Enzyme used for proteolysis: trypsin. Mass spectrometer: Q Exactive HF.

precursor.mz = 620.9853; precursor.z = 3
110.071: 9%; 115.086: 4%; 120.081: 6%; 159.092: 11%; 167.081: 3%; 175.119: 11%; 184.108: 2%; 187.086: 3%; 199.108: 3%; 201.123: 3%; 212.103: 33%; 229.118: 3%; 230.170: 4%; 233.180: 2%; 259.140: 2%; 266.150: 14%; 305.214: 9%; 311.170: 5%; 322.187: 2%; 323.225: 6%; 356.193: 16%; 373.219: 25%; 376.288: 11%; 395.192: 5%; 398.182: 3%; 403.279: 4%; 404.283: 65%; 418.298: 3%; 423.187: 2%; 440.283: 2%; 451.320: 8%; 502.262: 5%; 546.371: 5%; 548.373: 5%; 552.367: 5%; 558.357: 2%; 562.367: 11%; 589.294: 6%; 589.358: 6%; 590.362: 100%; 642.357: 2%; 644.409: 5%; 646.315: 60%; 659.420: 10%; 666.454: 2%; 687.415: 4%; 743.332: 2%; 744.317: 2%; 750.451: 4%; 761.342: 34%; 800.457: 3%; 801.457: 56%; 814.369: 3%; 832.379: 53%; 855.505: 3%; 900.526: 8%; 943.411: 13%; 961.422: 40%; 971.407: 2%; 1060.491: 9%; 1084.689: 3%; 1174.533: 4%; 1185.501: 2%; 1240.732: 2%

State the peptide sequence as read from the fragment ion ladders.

Precursor m/z = 620.9853, charge = 3+, neutral mass = 1859.934 Da.

We read the y series from the C-terminus, starting from water plus a proton (19.018):
y1 175.119: +156.101 = R
y3 373.219: +198.100 = perhaps P + T (order unknown)
y4 502.262: +129.043 = E
y5 589.294: +87.032 = S
y6 646.315: +57.021 = G
y7 761.342: +115.027 = D
y8 832.379: +71.037 = A
y9 961.422: +129.043 = E
y10 1060.491: +99.069 = V
y11 1174.533: +114.042 = N
From the last y ion to the whole peptide (MH+): 686.41 = a gap, left open

Series: b; read from: N-terminus; start: a proton (1.007):
b1 404.283: +403.276 = V with the terminal +304.21
b2 590.362: +186.079 = W
b3 687.415: +97.053 = P
b4 801.457: +114.042 = N
b5 900.526: +99.069 = V

From these steps alone: (tmtpro)-VWPNVEADGSE[198.100 Da]R.

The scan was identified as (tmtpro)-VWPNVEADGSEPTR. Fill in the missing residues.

- PT: calculated 198.100, observed 198.100
The peptide's calculated mass is 1859.934 Da.

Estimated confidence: 99%
Explained peaks:
159.092,imm. W
175.119,y1
184.108,internal PN-CO
199.108,internal PT
201.123,internal VE-CO
212.103,internal PN
229.118,internal VE
259.140,y2-NH3
305.214,tag ion
311.170,internal PNV
356.193,y3-NH3
373.219,y3
376.288,a1
398.182,internal WPN
404.283,b1
502.262,y4
562.367,a2
589.294,y5
590.362,b2
646.315,y6
659.420,a3
687.415,b3
743.332,y7-H2O
744.317,y7-NH3
761.342,y7
801.457,b4
814.369,y8-H2O
832.379,y8
900.526,b5
943.411,y9-H2O
961.422,y9
1060.491,y10
1174.533,y11